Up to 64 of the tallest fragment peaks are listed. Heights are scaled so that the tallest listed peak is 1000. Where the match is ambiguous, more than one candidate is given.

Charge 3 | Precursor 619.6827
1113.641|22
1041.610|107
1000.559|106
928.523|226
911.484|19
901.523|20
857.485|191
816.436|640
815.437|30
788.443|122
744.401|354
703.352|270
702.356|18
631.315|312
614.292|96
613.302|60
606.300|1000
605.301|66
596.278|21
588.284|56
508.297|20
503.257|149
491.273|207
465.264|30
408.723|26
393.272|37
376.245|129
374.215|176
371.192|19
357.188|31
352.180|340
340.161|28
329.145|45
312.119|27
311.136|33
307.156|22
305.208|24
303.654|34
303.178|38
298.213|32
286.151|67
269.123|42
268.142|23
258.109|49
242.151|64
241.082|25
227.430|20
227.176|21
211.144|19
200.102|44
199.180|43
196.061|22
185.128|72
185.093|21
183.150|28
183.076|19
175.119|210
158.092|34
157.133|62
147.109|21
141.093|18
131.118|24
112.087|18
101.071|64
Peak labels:
| m/z | ion |
|---|---|
| 101.071 | immonium Q |
| 112.087 | immonium R-NH3 |
| 157.133 | LA-CO internal |
| 158.092 | y(1)-NH3 |
| 175.119 | y(1) |
| 183.150 | PL-CO internal |
| 185.128 | LA internal |
| 199.180 | LL-CO internal |
| 200.102 | AQ internal |
| 211.144 | PL internal |
| 227.176 | LL internal |
| 242.151 | LQ internal |
| 258.109 | QE internal |
| 286.151 | y(2)-NH3 |
| 298.213 | LLA internal |
| 303.178 | y(2) |
| 307.156 | y(5)-H2O++ |
| 311.136 | QEA-H2O internal |
| 329.145 | QEA internal |
| 357.188 | y(3)-NH3 |
| 371.192 | LQE internal |
| 374.215 | y(3) |
| 376.245 | b(1) |
| 491.273 | b(2) |
| 503.257 | y(4) |
| 588.284 | b(3)-H2O |
| 606.300 | b(3) |
| 613.302 | y(5)-H2O |
| 614.292 | y(5)-NH3 |
| 631.315 | y(5) |
| 703.352 | b(4) |
| 744.401 | y(6) |
| 788.443 | a(5) |
| 816.436 | b(5) |
| 857.485 | y(7) |
| 911.484 | y(8)-NH3 |
| 928.523 | y(8) |
| 1000.559 | b(7) |
| 1041.610 | y(9) |
| 1113.641 | b(8) |
Candidate: (+304.21)-ADDPLLALLQEAQR
Posterior probability: 99%
Theoretical neutral mass: 1856.0310 Da
Bonds covered: 13 of 13
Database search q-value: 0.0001
Neutral mass: 1856.026 Da

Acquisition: Derived from Capra hircus. Sample conditions: strain: Anhui white goat; material: ovary; itraq mix: prepubertal and pubertal ovaries. Digestion enzyme: trypsin. The peptides were measured on Q Exactive HF.